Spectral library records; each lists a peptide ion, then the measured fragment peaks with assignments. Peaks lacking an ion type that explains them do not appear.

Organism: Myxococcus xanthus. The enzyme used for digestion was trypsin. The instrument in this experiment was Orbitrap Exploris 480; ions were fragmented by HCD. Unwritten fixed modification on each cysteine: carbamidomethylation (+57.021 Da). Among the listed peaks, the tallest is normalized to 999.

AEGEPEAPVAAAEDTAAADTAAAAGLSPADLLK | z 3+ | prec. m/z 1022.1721
258.11	87	b3
260.20	61	y2
284.12	79	int. GEP
298.14	100	int. PEA
359.16	122	a4
373.28	63	y3
387.15	429	b4
613.24	137	b6
656.40	563	y6
684.28	500	b7
743.43	648	y7
856.51	212	y8
880.41	142	b9
913.53	999	y9
951.45	206	b10
984.57	582	y10
1055.61	408	y11
1093.51	114	b12
1126.64	365	y12
1197.67	106	y13
1222.57	75	b13
1298.73	64	y14
1413.77	91	y15
1438.64	62	b15
1484.79	53	y16
1509.66	100	b16
1580.70	107	b17
1651.75	67	b18
1766.79	56	b19
How sure: very strong